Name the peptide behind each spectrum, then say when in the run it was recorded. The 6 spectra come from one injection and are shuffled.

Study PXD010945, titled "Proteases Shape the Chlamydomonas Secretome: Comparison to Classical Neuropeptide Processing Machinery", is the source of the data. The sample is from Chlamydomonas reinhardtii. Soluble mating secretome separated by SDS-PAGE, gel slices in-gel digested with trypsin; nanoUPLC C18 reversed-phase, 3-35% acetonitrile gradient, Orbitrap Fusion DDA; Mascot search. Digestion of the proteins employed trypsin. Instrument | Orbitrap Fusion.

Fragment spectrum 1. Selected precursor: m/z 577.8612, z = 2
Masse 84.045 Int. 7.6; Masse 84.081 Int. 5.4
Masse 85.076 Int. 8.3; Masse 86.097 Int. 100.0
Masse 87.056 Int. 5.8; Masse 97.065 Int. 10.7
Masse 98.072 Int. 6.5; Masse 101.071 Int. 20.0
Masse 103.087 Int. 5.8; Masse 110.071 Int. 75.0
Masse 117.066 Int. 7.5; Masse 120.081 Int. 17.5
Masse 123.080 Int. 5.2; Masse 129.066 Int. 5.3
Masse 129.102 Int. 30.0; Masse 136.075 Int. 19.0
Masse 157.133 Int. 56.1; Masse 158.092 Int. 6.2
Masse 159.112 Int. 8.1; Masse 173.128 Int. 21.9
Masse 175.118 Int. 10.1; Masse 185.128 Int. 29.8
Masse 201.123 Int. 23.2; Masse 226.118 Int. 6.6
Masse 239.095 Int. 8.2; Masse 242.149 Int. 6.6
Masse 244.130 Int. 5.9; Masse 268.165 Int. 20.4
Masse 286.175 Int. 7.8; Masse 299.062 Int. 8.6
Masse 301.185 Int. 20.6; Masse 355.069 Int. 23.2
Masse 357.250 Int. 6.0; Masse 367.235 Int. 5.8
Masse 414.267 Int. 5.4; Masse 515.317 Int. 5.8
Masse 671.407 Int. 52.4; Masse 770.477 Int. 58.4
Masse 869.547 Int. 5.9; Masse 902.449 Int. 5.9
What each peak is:
86.10 → imm. L/I
770.48 → y8
157.13 → a2
671.41 → y7
129.10 → y1-H2O
185.13 → b2
201.12 → int. TV
173.13 → int. TV-CO
301.19 → y3
268.17 → b3-H2O
286.18 → b3
869.55 → y9
367.24 → b4-H2O
515.32 → y5
84.08 → imm. K-NH3
414.27 → y4
Candidate: LATVVGVTIGPK - very strong
RT (min): 87.2

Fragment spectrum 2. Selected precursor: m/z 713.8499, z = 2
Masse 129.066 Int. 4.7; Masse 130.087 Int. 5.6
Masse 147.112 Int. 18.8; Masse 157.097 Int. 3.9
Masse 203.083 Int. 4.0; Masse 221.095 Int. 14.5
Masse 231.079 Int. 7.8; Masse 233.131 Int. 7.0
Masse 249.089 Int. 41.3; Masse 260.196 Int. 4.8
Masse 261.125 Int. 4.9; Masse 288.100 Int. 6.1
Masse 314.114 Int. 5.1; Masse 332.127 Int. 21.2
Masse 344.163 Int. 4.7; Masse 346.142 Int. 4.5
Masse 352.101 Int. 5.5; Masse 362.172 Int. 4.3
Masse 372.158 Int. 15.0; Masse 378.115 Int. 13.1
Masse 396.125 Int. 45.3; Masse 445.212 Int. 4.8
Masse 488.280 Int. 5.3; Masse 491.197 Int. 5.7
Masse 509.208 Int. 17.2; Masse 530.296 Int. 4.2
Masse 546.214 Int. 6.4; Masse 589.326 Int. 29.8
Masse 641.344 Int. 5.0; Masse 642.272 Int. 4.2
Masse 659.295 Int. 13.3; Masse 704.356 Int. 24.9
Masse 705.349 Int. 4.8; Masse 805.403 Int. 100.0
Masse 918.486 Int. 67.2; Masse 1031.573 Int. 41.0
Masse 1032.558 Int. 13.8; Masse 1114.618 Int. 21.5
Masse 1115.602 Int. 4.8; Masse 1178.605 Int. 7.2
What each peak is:
805.40 → y7
918.49 → y8
396.13 → b3
249.09 → b2
1031.57 → y9
589.33 → y5
704.36 → y6
332.13 → b3-CH4SO
147.11 → y1
509.21 → b4
221.10 → a2
378.12 → b3-H2O
231.08 → b2-H2O
1178.61 → y10
233.13 → int. M(+15.99)L-CO
491.20 → b4-H2O
130.09 → y1-NH3
488.28 → y4
261.13 → int. M(+15.99)L
445.21 → b4-CH4SO
260.20 → y2
344.16 → int. TM(+15.99)L-H2O
362.17 → int. TM(+15.99)L
Candidate: M(+15.99)TM(+15.99)LLTDTNNIK - very strong
RT (min): 63.9

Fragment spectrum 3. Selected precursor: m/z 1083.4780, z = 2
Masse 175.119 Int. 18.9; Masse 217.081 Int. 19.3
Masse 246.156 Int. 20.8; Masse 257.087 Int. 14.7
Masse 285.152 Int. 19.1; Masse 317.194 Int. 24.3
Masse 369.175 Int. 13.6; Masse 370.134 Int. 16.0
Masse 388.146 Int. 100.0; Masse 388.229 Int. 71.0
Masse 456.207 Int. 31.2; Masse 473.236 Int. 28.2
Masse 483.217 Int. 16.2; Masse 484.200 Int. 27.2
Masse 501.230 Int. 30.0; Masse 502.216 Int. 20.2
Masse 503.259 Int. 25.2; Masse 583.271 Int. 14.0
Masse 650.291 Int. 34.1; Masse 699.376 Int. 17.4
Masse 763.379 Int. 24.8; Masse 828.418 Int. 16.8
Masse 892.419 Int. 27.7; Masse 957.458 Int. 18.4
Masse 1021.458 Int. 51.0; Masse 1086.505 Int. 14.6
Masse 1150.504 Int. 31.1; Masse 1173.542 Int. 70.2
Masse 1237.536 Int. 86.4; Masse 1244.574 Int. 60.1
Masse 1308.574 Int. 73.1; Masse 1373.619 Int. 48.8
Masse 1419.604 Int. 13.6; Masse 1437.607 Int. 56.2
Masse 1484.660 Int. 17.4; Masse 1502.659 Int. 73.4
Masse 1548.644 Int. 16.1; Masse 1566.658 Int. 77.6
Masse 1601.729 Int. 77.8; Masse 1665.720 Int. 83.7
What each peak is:
388.15 → b4
1237.54 → y11
1665.72 → y15
1601.73 → y15-CH4SO
1566.66 → y14
1502.66 → y14-CH4SO
1308.57 → y12
388.23 → y4
1173.54 → y11-CH4SO
1244.57 → y12-CH4SO
1437.61 → y13
1021.46 → y9
1373.62 → y13-CH4SO
650.29 → y6
1150.50 → y10
501.23 → b5
473.24 → a5
892.42 → y8
484.20 → b5-NH3
503.26 → y5
763.38 → y7
317.19 → y3
246.16 → y2
217.08 → b2
175.12 → y1
957.46 → y9-CH4SO
699.38 → y7-CH4SO
828.42 → y8-CH4SO
483.22 → b5-H2O
1548.64 → y14-H2O
370.13 → b4-H2O
1086.51 → y10-CH4SO
583.27 → b6-NH3
1419.60 → y13-H2O
Candidate: DTNGIVEEASEEELM(+15.99)DAAAR - very strong
RT (min): 95.1

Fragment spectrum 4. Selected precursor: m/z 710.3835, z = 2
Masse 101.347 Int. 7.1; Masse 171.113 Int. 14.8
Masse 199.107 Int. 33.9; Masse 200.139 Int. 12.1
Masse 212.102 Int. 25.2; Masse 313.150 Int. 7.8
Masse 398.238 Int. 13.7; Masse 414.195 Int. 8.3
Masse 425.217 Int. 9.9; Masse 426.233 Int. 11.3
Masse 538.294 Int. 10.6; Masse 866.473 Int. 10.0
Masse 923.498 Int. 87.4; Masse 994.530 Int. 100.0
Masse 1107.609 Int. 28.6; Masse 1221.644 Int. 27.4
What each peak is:
994.53 → y9
923.50 → y8
199.11 → b2
1107.61 → y10
1221.64 → y11
212.10 → int. PN
171.11 → a2
398.24 → a4
426.23 → b4
538.29 → y4
866.47 → y7
425.22 → y3
313.15 → b3
Candidate: TPNLAGSQIISYR - very strong
RT (min): 83.0

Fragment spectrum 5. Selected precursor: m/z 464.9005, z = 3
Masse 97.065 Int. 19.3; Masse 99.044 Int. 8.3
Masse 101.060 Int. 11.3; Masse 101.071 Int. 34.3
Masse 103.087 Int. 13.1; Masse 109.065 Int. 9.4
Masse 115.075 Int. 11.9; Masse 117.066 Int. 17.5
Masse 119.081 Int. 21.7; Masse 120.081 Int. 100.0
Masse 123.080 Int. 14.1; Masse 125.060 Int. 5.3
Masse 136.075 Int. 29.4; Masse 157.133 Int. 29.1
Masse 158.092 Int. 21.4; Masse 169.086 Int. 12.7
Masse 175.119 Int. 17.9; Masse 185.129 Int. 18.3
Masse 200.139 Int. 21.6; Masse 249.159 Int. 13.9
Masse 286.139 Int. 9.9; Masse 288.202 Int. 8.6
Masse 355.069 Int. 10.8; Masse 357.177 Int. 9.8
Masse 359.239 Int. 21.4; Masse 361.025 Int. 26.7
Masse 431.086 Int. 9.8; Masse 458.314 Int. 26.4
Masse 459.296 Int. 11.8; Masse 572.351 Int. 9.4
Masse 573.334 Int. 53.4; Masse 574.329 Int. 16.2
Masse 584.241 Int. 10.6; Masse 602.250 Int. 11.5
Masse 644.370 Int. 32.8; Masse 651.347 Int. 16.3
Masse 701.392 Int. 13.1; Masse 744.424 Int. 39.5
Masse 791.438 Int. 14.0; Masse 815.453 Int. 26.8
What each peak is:
120.08 → imm. F
573.33 → y5
101.07 → a1
644.37 → y6
157.13 → int. AI-CO
359.24 → y3
158.09 → y1-NH3
185.13 → int. AI
175.12 → y1
791.44 → y7
602.25 → b7
584.24 → b7-H2O
286.14 → int. ADV
357.18 → int. ADVA
288.20 → y2
Candidate: QSGGSGQFADVAIR - very strong
RT (min): 69.1

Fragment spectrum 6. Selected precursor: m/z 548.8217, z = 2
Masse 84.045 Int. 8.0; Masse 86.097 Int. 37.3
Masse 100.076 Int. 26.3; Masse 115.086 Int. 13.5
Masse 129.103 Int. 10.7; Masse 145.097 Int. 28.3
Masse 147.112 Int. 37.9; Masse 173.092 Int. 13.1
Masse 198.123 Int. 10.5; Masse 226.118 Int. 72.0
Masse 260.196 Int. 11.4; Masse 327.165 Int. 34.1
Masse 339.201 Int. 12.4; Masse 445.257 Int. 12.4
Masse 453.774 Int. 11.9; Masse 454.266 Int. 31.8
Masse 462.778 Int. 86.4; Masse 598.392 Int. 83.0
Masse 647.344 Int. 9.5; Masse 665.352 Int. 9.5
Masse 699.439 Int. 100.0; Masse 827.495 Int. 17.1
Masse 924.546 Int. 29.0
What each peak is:
699.44 → y6
462.78 → y8^2+
598.39 → y5
226.12 → int. PQ
147.11 → y1
86.10 → imm. L/I
327.17 → int. TPQ
454.27 → y8-NH3^2+
924.55 → y8
145.10 → a2
827.50 → y7
173.09 → b2
339.20 → int. PLQ
453.77 → y8-H2O^2+
260.20 → y2
129.10 → y1-H2O
198.12 → int. PQ-CO
84.05 → imm. Q-NH3
Candidate: ATPQTPLQIK - very strong
RT (min): 62.6